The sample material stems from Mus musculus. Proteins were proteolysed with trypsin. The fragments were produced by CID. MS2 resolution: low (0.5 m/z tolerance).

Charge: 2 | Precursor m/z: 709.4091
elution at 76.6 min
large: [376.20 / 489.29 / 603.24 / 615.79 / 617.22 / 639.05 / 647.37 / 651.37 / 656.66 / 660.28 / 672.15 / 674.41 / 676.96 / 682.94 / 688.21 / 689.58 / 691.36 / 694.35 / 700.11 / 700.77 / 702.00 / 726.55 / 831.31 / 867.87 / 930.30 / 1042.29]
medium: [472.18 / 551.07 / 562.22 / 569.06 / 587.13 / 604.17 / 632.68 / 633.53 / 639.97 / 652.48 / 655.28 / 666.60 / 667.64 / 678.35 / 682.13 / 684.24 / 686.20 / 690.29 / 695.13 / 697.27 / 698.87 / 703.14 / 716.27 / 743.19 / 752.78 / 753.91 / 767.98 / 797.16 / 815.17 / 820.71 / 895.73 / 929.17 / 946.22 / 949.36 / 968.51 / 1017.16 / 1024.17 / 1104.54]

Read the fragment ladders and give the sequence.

Taking the precursor at m/z 709.4091 with its charge of 2+, we get a neutral mass of 1416.804 Da.

y ladder as read from the C-terminus, with water plus a proton (19.018) as the base:
y1 376.20: +357.18 = K(+229.16)
y2 489.29: +113.09 = L/I
y3 603.24: +113.95 = N
y4 716.27: +113.03 = L/I
y5 831.31: +115.04 = D
y6 930.30: +98.99 = V
y8 1104.54: +174.24 = a mass that would fit S + S
From the last y ion to the intact peptide (MH+): 313.27 = residues left unassigned

b-ion ladder, read starting at the N-terminus, from a single proton (1.007):
b ion 587.13: +586.12 = residues left unassigned
b ion 815.17: +228.04 = a gap that could be D + L/I, or E + V, or M + P, or N + N
b ion 929.17: +114.00 = N
b ion 1042.29: +113.12 = L/I
From: last b ion; to: whole peptide (MH+ - H2O); difference: 357.51 = K(+229.16)

These singly charged ions give only part of the sequence: (313.27 Da)(174.24 Da)VDLNLK[TMT6plex]. L = Leu or Ile.

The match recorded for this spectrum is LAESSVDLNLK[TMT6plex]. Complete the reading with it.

313.27 Da is LAE, whose residues add up to 313.164.
174.24 Da is SS, whose residues add up to 174.064.
Total: 1416.803 Da calculated, 1416.804 Da from the precursor.

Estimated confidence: 0.99
Ions assigned:
* 376.20 = y1
* 489.29 = y2
* 603.24 = y3
* 716.27 = y4
* 831.31 = y5
* 930.30 = y6
* 1104.54 = y8
* 617.22 = y9++
* 587.13 = b6
* 815.17 = b8
* 929.17 = b9
* 1042.29 = b10
* 472.18 = y2-NH3
* 569.06 = b6-H2O
* 684.24 = b7-H2O
* 797.16 = b8-H2O
* 700.11 = parent-H2O++
* 604.17 = y3 iso1